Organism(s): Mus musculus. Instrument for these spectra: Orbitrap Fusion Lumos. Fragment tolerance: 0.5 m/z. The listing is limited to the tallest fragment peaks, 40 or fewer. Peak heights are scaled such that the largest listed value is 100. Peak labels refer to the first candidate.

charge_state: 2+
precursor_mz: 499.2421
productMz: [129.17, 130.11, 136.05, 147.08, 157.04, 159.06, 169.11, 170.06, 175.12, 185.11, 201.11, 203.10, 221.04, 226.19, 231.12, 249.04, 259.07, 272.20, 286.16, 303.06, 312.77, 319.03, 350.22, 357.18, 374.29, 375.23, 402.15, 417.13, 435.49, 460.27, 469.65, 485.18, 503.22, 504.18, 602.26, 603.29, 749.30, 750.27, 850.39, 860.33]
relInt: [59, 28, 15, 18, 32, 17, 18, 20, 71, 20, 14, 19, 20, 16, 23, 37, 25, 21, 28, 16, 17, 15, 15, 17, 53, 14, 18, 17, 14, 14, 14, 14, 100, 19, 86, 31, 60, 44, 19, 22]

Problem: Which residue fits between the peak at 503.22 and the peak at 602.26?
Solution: The distance between the peaks is 99.04, which fits the residue mass of valine (V), 99.07.

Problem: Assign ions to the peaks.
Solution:
mz,ion
157.04,y1-H2O
175.12,y1
221.04,a2
231.12,b2-H2O
249.04,b2
286.16,y2-NH3
303.06,y2
357.18,y3-NH3
374.29,y3
375.23,y3 M+1
485.18,y4-H2O
503.22,y4
504.18,y4 M+1
602.26,y5
603.29,y5 M+1
749.30,y6
850.39,y7

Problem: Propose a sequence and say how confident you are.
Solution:
1. M(ox)TFVEAQR	near certain

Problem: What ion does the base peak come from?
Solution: m/z 503.22 represents y4, namely the last 4 residues (EAQR), charge 1+.